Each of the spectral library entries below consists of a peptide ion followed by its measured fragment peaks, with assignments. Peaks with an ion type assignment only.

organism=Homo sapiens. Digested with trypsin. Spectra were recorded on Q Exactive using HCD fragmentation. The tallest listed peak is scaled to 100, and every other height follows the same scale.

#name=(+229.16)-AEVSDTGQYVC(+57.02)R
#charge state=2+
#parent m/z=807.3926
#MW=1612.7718
m/z	Abund	Annotation
136.076	26	Imm-Y
159.077	4	internal-TG
175.119	42	y1
186.088	5	internal-GQ
230.170	100	tag ion
260.105	5	internal-VC(+57.02)
273.212	26	a1
301.207	31	b1
318.123	36	y2-NH3
335.149	7	y2
402.254	28	a2
417.191	11	y3-NH3
430.249	70	b2
529.315	20	b3
597.279	7	y4
731.377	87	b5
798.884	13	prec-NH3++
883.408	94	y7
889.441	9	b7
1017.504	44	b8
1085.466	30	y9
1180.571	25	b9
1184.529	10	y10
1313.581	31	y11
//
Confidence: 99%

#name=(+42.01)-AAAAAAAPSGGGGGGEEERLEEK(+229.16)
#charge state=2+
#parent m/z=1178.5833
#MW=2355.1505
m/z	Abund	Annotation
185.092	28	b2
214.119	7	internal-AAA
228.134	7	a3
230.170	9	tag ion
256.129	91	b3
327.166	100	b4
376.276	8	y1
398.203	91	b5
469.241	30	b6
505.318	7	y2
747.447	10	y4
903.546	7	y5
908.947	58	y16++
944.465	11	y17++
1122.066	7	y22++
1798.884	11	y16-H2O
1816.883	73	y16
1887.924	10	y17
1958.963	9	y18
//
Confidence: 99%